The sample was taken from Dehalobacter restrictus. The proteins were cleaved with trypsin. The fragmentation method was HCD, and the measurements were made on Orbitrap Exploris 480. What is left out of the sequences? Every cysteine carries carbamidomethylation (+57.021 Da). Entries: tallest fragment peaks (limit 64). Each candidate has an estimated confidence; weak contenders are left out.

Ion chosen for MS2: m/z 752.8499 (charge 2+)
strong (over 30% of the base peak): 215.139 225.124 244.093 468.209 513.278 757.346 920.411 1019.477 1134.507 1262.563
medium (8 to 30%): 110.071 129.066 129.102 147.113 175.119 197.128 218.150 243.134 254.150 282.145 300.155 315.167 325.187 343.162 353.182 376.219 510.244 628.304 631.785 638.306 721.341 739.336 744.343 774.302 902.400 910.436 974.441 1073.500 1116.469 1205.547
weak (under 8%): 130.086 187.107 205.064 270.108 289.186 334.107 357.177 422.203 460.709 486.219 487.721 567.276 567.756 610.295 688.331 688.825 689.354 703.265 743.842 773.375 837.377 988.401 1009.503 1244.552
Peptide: ELGADVYEDHSAAK (prob. 99%)
Modified residues: none
Chemical formula: C64H97N17O25
Matched intensity: 76%
Backbone bonds with an ion: 13 of 13
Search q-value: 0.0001
Protein: M20/M25/M40 family metallo-hydrolase (GQ588_01350, A0A857DDU2)
Protein positions: 35-48
Measured neutral mass: 1503.685 Da
Annotation: 920.411 = y8, 215.139 = a2, 244.093 = int(GAD), 1134.507 = y10, 1262.563 = y12, 468.209 = b5-H2O, 225.124 = b2-H2O, 513.278 = y5, 757.346 = y7, 1019.477 = y9, 628.304 = y6, 353.182 = b4-H2O, 282.145 = b3-H2O, 631.785 = y12++, 147.113 = y1, 376.219 = y4, 110.071 = immonium H, 300.155 = b3, 243.134 = b2, 129.066 = int(GA), 129.102 = y1-H2O, 902.400 = y8-H2O, 1205.547 = y11, 218.150 = y2, 744.343 = prec-NH3++, 343.162 = int(GADV), 739.336 = y7-H2O, 510.244 = y9++, 567.756 = y10++, 486.219 = b5, 743.842 = prec-H2O++, 289.186 = y3, 460.709 = y8++, 357.177 = int(LGAD), 130.086 = y1-NH3, 688.331 = y13++, 1244.552 = y12-H2O, 567.276 = b6-H2O, 610.295 = y6-H2O